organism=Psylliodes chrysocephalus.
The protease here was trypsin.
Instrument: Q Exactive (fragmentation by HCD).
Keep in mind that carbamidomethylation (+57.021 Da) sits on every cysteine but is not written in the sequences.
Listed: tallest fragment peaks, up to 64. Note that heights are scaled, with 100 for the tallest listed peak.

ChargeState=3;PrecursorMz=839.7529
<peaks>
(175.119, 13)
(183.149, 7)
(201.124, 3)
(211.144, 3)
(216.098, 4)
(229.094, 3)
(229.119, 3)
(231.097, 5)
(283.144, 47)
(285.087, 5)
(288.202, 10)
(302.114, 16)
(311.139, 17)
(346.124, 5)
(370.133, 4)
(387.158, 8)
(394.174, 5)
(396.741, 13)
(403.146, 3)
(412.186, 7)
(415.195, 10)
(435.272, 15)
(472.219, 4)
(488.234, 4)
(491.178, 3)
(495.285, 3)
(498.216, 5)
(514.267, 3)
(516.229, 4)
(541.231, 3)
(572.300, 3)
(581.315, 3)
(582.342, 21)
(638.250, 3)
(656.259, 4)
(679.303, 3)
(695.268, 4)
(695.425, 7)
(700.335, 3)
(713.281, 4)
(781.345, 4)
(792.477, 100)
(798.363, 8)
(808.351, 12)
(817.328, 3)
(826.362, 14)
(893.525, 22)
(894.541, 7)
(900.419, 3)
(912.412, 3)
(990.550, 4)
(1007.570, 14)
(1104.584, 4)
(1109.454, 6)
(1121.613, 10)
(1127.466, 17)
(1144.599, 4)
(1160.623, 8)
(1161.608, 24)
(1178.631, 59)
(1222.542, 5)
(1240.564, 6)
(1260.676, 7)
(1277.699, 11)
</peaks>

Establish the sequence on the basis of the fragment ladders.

Precursor m/z = 839.7529, charge = 3+, neutral mass = 2516.237 Da.

y series (read from the C-terminus; start 19.018, water plus a proton):
y1 175.119: +156.101 = R
y2 288.202: +113.083 = L/I
y3 435.272: +147.070 = F
y4 582.342: +147.070 = F
y5 695.425: +113.083 = L/I
y6 792.477: +97.052 = P
y7 893.525: +101.048 = T
y8 1007.570: +114.045 = N
y9 1121.613: +114.043 = N
y10 1178.631: +57.018 = G
y11 1277.699: +99.068 = V
Spacing between the final y ion and MH+: 1239.55 = residues left unassigned

b ladder as read from the N-terminus, with a proton (1.007) as the base:
b2 311.139: +310.132 = perhaps F + Y (order unknown)
b3 412.186: +101.047 = T
b4 541.231: +129.045 = E
b5 656.259: +115.028 = D
b6 713.281: +57.022 = G
b7 826.362: +113.081 = L/I
b9 1127.466: +301.104 = perhaps D + W (order unknown)
b10 1240.564: +113.098 = L/I

These steps get as far as <gap 310.132>TEDGL<gap 301.104>LVGNNTPLFFLR, leaving the gaps open. Read L as L or I.

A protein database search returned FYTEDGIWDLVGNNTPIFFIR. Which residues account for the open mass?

310.132 = FY (calculated 310.132)
301.104 = WD (calculated 301.106)
Calculated mass 2516.238 Da; observed 2516.237 Da.

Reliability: 0.99
Identified fragments:
175.119: y1
183.149: internal PI-CO
201.124: internal DL-CO
211.144: internal PI
216.098: internal NT
229.094: internal NN
229.119: internal DL
231.097: internal TE
283.144: a2
288.202: y2
302.114: internal WD
311.139: b2
346.124: internal TED
394.174: b3-H2O
396.741: y6++
403.146: internal TEDG
412.186: b3
415.195: internal IWD
435.272: y3
472.219: internal DGIW
495.285: y8-H2O++
514.267: internal WDLV
541.231: b4
582.342: y4
638.250: b5-H2O
656.259: b5
695.268: b6-H2O
695.425: y5
713.281: b6
792.477: y6
798.363: a7
808.351: b7-H2O
826.362: b7
893.525: y7
990.550: y8-NH3
1007.570: y8
1104.584: y9-NH3
1109.454: b9-H2O
1121.613: y9
1127.466: b9
1160.623: y10-H2O
1161.608: y10-NH3
1178.631: y10
1222.542: b10-H2O
1240.564: b10
1260.676: y11-NH3
1277.699: y11